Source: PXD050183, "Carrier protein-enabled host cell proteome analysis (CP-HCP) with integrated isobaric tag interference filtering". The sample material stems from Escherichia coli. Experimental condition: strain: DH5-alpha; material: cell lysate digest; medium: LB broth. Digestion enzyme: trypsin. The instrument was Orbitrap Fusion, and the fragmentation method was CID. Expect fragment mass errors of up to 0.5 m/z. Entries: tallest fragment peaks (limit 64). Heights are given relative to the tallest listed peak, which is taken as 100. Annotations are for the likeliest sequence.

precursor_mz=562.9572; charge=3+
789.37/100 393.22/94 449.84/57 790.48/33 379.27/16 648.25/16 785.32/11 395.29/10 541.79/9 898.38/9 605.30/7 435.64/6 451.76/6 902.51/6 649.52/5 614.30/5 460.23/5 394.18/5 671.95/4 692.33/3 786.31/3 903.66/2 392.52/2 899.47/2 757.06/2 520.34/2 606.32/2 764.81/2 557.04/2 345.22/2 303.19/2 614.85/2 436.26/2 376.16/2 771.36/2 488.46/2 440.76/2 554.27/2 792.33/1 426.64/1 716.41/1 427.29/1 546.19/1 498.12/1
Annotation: 605.30 is y5, 692.33 is y6 +S, 789.37 is y7 +P, 395.29 is y7(2+), 902.51 is y8 +L, 451.76 is y8(2+), 520.34 is y9(2+) +H, 614.30 is y11(2+) +GM, 460.23 is b2 +[+229.1629]-DD, 648.25 is b4 +GM, 785.32 is b5 +H, 393.22 is b5(2+), 898.38 is b6 +L, 449.84 is b6(2+), 541.79 is b8(2+) +PS, 757.06 is b12(2+), 606.32 is y5+i, 786.31 is b5+i, 790.48 is y7+i, 899.47 is b6+i, 903.66 is y8+i
Ranked matches:
- [+229.1629]-DDGMHLPSPYGIR	99%
PTMs: a TMT 6/10/11-plex tag on the N-terminus
Elemental formula: C71[13C]4H116N19[15N]O22S
Error: +5.9 ppm
Share of listed intensity explained: 86%
Bond coverage: 7 of 12
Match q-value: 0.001
Source protein: Aerobic glycerol-3-phosphate dehydrogenase (glpD, P13035)
Residues: 215-227
Protein's organism: Escherichia coli
Precursor neutral mass: 1685.850 Da
Order taken from the database: D1-D2, G3-M4, P9-I12